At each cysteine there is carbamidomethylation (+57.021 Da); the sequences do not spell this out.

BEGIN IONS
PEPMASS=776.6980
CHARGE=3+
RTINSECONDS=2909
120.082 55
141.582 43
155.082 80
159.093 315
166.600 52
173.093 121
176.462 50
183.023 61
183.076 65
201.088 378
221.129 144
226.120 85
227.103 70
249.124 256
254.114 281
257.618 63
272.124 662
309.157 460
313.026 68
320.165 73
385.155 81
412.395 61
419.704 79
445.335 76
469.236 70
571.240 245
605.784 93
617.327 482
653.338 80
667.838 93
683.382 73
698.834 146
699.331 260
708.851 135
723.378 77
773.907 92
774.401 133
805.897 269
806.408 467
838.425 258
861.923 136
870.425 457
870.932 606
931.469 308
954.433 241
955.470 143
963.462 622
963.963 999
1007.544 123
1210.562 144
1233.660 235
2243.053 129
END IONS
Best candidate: EAAMWETLSVTGVDKEM[Oxidation]MQR
ID confidence: weak
Alternatives: EAAMWETLSVTGVDKEMM[Oxidation]QR - weak
Organism: Homo sapiens; Precursor neutral mass: 2327.072 Da
Marked peaks (best match): 159.09 immonium W, 173.09 a(2), 183.08 b(2)-H2O, 201.09 b(2), 254.11 b(3)-H2O, 272.12 b(3), 385.16 b(4)-H2O, 419.70 y(6)++, 571.24 b(5)-H2O, 605.78 y(10)++, 698.83 y(12)++, 773.91 y(14)-CH4SO++, 774.40 y(6)-CH4SO, 805.90 y(14)++, 838.43 y(15)-CH4SO++, 870.43 y(15)++, 870.93 y(15)++ isotope, 931.47 y(16)-CH4SO++, 963.46 y(16)++, 963.96 y(16)++ isotope, 1210.56 y(10)

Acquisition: Species of origin: Homo sapiens. The digestion used trypsin. The peptide ions were fragmented by HCD.